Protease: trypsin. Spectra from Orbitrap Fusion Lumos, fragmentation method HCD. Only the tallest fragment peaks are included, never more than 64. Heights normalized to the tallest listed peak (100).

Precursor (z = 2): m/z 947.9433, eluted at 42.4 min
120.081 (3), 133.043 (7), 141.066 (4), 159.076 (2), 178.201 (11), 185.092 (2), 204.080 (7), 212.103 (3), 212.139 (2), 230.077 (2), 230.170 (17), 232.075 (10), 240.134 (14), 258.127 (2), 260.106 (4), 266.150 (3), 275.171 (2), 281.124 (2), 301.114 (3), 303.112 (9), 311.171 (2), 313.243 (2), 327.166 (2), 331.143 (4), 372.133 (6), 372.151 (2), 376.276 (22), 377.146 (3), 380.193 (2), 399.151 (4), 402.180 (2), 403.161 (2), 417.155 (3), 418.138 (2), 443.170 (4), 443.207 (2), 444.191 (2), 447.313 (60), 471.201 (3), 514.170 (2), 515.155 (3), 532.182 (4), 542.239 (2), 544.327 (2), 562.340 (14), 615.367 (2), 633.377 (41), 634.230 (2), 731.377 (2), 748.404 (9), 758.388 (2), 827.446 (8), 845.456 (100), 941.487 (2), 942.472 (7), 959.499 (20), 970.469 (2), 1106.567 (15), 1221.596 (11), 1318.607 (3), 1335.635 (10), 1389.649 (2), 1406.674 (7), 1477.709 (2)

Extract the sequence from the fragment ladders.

Since the precursor at m/z 947.9433 has charge 2+, its neutral mass is 1893.872 Da.

y series from the C-terminal end, starting value H2O + H+ (19.018):
y1 376.276: +357.258 = K(+229.16)
y2 447.313: +71.037 = A
y3 562.340: +115.027 = D
y4 633.377: +71.037 = A
y5 748.404: +115.027 = D
y6 845.456: +97.052 = P
y7 959.499: +114.043 = N
y8 1106.567: +147.068 = F
y9 1221.596: +115.029 = D
y10 1335.635: +114.039 = N
y11 1406.674: +71.039 = A
y12 1477.709: +71.035 = A
What is left from the last y ion to MH+: 417.17 = residues left unassigned

These steps get as far as <gap 417.17>AANDFNPDADAK(+229.16), leaving the gaps open.

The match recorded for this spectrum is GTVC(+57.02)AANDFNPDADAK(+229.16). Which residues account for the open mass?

GTVC(+57.02) accounts for the 417.17 gap (calc. 417.168).
Whole peptide: calculated 1893.873 Da, measured 1893.872.

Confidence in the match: 0.99
Peak labels: 120.08 = imm(F) | 133.04 = imm(C(cam)) | 141.07 = b2-18 | 159.08 = b2 | 204.08 = internal-C(+57.02)A-28 | 212.10 = internal-NP | 230.08 = internal-ND | 230.17 = tag ion | 232.08 = internal-C(+57.02)A | 240.13 = b3-18 | 260.11 = internal-VC(+57.02) | 301.11 = internal-AND | 303.11 = internal-C(+57.02)AA | 331.14 = internal-VC(+57.02)A | 372.15 = internal-AAND | 376.28 = y1 | 377.15 = internal-NDF | 399.15 = internal-PDAD | 402.18 = internal-VC(+57.02)AA | 417.16 = internal-C(+57.02)AAN | 447.31 = y2 | 471.20 = b5-18 | 542.24 = b6-18 | 544.33 = y3-18 | 562.34 = y3 | 615.37 = y4-18 | 633.38 = y4 | 731.38 = y5-17 | 748.40 = y5 | 827.45 = y6-18 | 845.46 = y6 | 941.49 = y7-18 | 942.47 = y7-17 | 959.50 = y7 | 1106.57 = y8 | 1221.60 = y9 | 1318.61 = y10-17 | 1335.64 = y10 | 1389.65 = y11-17 | 1406.67 = y11 | 1477.71 = y12